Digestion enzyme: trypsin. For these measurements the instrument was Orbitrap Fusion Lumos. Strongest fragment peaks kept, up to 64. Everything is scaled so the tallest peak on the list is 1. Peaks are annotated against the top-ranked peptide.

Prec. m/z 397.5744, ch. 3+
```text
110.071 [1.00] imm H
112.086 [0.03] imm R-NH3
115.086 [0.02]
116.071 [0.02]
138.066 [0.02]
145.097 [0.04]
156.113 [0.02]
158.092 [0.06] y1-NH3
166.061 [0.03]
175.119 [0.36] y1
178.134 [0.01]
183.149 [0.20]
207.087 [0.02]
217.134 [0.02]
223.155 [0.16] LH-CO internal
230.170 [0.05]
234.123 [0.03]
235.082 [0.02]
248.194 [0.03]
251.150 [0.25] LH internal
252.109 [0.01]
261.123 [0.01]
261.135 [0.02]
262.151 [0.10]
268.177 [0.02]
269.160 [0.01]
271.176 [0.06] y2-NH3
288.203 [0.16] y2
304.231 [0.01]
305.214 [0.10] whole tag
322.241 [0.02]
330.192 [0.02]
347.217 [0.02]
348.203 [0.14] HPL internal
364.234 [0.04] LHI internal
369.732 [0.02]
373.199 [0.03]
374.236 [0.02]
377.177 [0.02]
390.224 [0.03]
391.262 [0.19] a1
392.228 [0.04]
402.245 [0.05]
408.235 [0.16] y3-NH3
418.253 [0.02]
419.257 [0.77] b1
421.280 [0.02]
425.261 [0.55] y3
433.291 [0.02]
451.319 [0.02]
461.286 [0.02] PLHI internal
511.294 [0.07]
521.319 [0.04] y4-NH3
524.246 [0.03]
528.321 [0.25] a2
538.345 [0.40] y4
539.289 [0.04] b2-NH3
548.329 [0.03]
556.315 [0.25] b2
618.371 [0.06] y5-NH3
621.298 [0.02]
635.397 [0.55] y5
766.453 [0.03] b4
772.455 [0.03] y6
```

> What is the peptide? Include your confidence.
(tmtpro)-NHPLHIR (prob. 99%)

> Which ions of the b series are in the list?
b1, b2 and b4.

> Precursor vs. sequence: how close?
The theoretical value, m/z 397.5741, yields a relative error of +0.8 ppm.

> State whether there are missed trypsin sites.
No, none.